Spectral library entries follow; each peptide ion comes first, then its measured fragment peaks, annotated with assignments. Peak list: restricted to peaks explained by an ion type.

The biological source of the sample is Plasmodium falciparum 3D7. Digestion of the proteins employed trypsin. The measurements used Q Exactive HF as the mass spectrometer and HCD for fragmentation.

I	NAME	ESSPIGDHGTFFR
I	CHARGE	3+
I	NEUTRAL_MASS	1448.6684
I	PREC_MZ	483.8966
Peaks
102.055 [0.344] a1
110.071 [0.978] immonium H
112.087 [0.098] immonium R-NH3
120.081 [0.827] immonium F
157.097 [0.242] internal SP-CO
158.092 [0.170] y1-NH3
175.119 [0.637] y1
183.149 [0.896] internal PI-CO
185.091 [0.147] internal SP
189.087 [0.136] a2
199.072 [0.189] b2-H2O
211.144 [0.107] internal PI
253.093 [0.089] internal DH
305.160 [0.108] y2-NH3
310.114 [0.123] internal GDH
322.187 [0.100] y2
373.688 [0.158] y6-H2O++
382.695 [0.429] y6++
459.712 [0.287] y8-H2O++
468.718 [0.446] y8++
516.251 [0.123] y9-H2O++
525.260 [0.304] y9++
570.303 [0.215] y4
573.785 [0.087] y10++
609.312 [0.126] y5-H2O
610.300 [0.085] y5-NH3
627.325 [1.000] y5
764.382 [0.596] y6
936.430 [0.470] y8
1049.510 [0.117] y9
ID confidence: 99%

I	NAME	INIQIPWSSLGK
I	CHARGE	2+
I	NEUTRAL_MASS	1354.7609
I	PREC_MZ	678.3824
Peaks
101.071 [0.182] immonium Q
129.101 [0.406] y1-H2O
130.086 [0.171] y1-NH3
147.112 [0.222] y1
159.091 [0.260] immonium W
186.123 [0.106] y2-H2O
200.138 [0.310] a2
204.133 [0.166] y2
211.106 [0.174] b2-NH3
228.133 [1.000] b2
317.217 [0.107] y3
341.215 [0.200] b3
356.191 [0.172] internal NIQ
371.168 [0.165] internal PWS
404.245 [0.145] y4
458.200 [0.174] internal PWSS
491.283 [0.254] y5
774.410 [0.815] y7
ID confidence: 90%

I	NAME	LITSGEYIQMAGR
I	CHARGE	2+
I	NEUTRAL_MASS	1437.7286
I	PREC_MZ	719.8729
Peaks
101.071 [0.172] immonium Q
102.055 [0.080] immonium E
112.087 [0.066] immonium R-NH3
136.076 [0.400] immonium Y
158.092 [0.076] y1-NH3
161.092 [0.085] internal TS-CO
171.076 [0.134] internal TS-H2O
175.119 [0.248] y1
187.070 [0.072] internal GE
189.087 [0.091] internal TS
197.128 [0.086] internal IT-H2O
199.180 [1.000] a2
215.138 [0.096] internal IT
227.175 [0.343] b2
232.139 [0.108] y2
242.149 [0.117] internal IQ
249.159 [0.124] internal YI-CO
260.105 [0.070] internal QM
274.101 [0.085] internal SGE
277.154 [0.073] internal YI
303.177 [0.106] y3
350.134 [0.062] internal GEY
375.149 [0.057] internal TSGE
405.213 [0.102] internal YIQ
434.218 [0.179] y4
545.248 [0.101] y5-NH3
562.277 [0.243] y5
658.329 [0.099] y6-NH3
675.361 [0.288] y6
838.422 [0.386] y7
967.463 [0.133] y8
1024.489 [0.359] y9
1111.520 [0.410] y10
1212.566 [0.787] y11
ID confidence: 99%

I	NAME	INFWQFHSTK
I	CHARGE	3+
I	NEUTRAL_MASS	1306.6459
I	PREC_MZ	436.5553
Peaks
101.072 [0.095] immonium Q
110.072 [0.341] immonium H
120.081 [1.000] immonium F
129.102 [0.504] y1-H2O
130.086 [0.307] y1-NH3
147.113 [0.371] y1
159.092 [0.366] y3-H2O++
200.140 [0.074] a2
211.107 [0.076] b2-NH3
228.134 [0.075] b2
248.161 [0.063] y2
335.191 [0.129] y3
472.253 [0.121] y4
619.320 [0.082] y5
730.350 [0.083] y6-NH3
ID confidence: 99%

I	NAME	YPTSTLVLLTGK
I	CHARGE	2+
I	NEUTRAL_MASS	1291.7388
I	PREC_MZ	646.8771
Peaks
129.102 [0.371] y1-H2O
130.087 [0.155] y1-NH3
136.076 [1.000] immonium Y
147.113 [0.254] y1
186.123 [0.057] y2-H2O
204.134 [0.234] y2
233.128 [0.234] a2
261.123 [0.132] b2
305.181 [0.323] y3
314.208 [0.070] internal TLV
326.244 [0.054] internal LVL
401.237 [0.076] y4-NH3
418.266 [0.197] y4
514.321 [0.061] y5-NH3
531.350 [0.190] y5
599.340 [0.074] internal PTSTLV
630.418 [0.117] y6
743.505 [0.062] y7
931.582 [0.150] y9
1032.638 [0.146] y10
ID confidence: 99%